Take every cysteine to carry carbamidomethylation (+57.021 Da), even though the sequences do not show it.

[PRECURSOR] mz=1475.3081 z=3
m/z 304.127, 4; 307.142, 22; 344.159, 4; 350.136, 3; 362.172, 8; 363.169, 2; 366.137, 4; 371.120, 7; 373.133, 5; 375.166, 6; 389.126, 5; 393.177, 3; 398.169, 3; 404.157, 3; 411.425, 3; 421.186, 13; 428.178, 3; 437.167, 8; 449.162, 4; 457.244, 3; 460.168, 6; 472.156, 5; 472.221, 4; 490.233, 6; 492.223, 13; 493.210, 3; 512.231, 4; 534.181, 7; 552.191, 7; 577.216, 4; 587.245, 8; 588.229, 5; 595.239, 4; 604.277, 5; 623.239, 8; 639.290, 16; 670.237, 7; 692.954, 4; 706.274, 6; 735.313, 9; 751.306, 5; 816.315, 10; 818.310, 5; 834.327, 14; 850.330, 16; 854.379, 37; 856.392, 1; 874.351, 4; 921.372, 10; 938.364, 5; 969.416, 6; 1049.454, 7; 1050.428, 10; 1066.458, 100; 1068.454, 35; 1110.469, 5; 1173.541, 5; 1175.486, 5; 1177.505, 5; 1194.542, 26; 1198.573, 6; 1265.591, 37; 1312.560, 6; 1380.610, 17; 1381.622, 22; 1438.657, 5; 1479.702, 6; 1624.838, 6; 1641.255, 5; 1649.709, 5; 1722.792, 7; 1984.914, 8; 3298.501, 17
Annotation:
304.127	b3-H2O
307.142	y2
344.159	internal PYT-H2O
350.136	internal DAY
362.172	internal PYT
373.133	internal ADDA
375.166	internal QTY-H2O
389.126	internal SADD
393.177	internal QTY
404.157	y3-NH3
421.186	y3
428.178	internal PDSQ
437.167	b4
492.223	y4
534.181	b5-H2O
552.191	b5
639.290	y5
735.313	internal PYTQNM
834.327	b8-H2O
854.379	y7
969.416	y8
1066.458	y9
1110.469	b10-H2O
1265.591	y11
1984.914	y17
Sequences that fit: {"YSADDAQTYLPYTQNMDAYLDTYNQVNAKPDSQFANCK": "90%"}
Modifications: only the fixed ones
Chemical formula: C192H279N49O68S2
Theoretical neutral mass: 4422.9321 Da
Matched intensity: 49%
Bonds covered: 11 of 37
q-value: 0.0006
Precursor neutral mass: 4422.902 Da
Order not fixed by the main ion series: Y1-D4, A6-D21, T22-N27, A28-K29, S32-Q33, C37-K38

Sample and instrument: Source species: Schistosoma mansoni. Sample conditions: material: male head; time: adult, 45 days after mouse infection; sex: male. Digestion was done with trypsin.